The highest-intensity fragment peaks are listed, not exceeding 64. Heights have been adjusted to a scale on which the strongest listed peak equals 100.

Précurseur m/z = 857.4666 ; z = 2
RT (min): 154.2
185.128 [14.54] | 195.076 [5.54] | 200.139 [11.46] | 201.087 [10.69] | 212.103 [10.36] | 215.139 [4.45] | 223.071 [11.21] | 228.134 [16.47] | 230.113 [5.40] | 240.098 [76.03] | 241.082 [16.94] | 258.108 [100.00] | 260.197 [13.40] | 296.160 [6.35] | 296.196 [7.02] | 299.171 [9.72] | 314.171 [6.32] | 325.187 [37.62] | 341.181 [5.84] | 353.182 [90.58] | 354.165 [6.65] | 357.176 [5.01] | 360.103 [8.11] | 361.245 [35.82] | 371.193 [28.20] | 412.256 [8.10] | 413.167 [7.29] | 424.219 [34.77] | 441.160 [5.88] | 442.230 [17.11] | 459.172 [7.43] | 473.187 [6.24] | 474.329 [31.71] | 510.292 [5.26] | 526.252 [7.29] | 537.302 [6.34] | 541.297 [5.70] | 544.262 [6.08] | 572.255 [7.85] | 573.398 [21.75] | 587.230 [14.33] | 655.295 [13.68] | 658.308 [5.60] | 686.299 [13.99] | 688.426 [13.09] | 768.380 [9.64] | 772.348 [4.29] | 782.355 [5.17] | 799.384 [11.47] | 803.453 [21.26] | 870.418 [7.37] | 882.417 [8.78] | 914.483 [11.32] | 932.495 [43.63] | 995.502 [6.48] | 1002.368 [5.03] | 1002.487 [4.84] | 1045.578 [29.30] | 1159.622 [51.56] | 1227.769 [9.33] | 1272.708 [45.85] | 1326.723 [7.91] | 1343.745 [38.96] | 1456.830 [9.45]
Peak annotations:
  185.128 IA internal
  200.139 LN-CO internal
  215.139 LT internal
  228.134 LN internal
  230.113 a2+
  240.098 b2-H2O+
  241.082 b2-NH3+
  258.108 b2+
  260.197 y2+
  299.171 ALN internal
  353.182 b3-H2O+
  354.165 b3-NH3+
  357.176 NIE internal
  360.103 EDD internal
  361.245 y3+
  371.193 b3+
  412.256 IALN internal
  424.219 b4-H2O+
  442.230 b4+
  459.172 EDDV internal
  473.187 IEDD internal
  474.329 y4+
  537.302 b5-H2O+
  573.398 y5+
  688.426 y6+
  803.453 y7+
  914.483 y8-H2O+
  932.495 y8+
  1045.578 y9+
  1159.622 y10+
  1272.708 y11+
  1326.723 y12-NH3+
  1343.745 y12+
  1456.830 y13+
Potential peptides:
- EQIALNIEDDVLTIK, 0.99
Monoisotopic mass: 1712.9196 Da
Precursor mass error: -0.6 ppm
Backbone bonds with an ion: 12 of 14
Observed mass: 1712.919 Da

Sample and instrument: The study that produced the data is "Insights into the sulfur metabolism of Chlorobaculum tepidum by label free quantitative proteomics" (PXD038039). The sample derives from Chlorobaculum tepidum TLS. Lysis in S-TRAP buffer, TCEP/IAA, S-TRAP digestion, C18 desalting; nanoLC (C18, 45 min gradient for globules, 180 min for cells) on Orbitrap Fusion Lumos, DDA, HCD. The sample: material: whole cell lysate; time: 40 hours post incubation. Enzyme: trypsin. The technique used to fragment the peptides was HCD.